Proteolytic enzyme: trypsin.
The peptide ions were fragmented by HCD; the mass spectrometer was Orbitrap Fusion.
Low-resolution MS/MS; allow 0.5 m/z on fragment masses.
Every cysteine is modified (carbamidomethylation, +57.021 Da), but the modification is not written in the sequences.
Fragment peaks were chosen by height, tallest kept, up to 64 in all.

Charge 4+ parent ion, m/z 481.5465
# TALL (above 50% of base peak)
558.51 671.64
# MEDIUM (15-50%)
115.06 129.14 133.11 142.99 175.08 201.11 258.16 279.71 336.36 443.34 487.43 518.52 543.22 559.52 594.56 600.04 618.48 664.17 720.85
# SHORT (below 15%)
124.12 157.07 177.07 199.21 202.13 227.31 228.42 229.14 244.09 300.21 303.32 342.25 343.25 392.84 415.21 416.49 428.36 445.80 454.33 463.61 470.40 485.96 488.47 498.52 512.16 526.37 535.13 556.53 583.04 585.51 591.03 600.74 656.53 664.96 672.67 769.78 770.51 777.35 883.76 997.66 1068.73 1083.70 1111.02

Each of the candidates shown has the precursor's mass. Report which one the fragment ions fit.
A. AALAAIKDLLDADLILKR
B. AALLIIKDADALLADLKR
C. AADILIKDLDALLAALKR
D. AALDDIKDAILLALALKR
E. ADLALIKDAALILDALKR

Option C. Match counts for b and y ions: 10 for A, 15 for B, 25 for C, 18 for D and 16 for E.

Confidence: 0.99
Matched peaks: 115.06: a2, 142.99: b2, 175.08: y1, 258.16: b3, 279.71: y5^2, 303.32: y2, 336.36: y6^2, 343.25: a4, 392.84: y7^2, 416.49: y3, 428.36: y8^2, 443.34: y12^3, 470.40: y4-NH3, 485.96: y9^2, 487.43: y4, 488.47: y4 iso1, 518.52: y14^3, 535.13: b10^2, 558.51: y5, 559.52: y5 iso1, 591.03: y11-H2O^2, 594.56: y16^3, 600.04: y11^2, 664.17: y12^2, 671.64: y6, 672.67: y6 iso1, 720.85: y13^2, 777.35: y14^2, 1068.73: b10, 1083.70: y10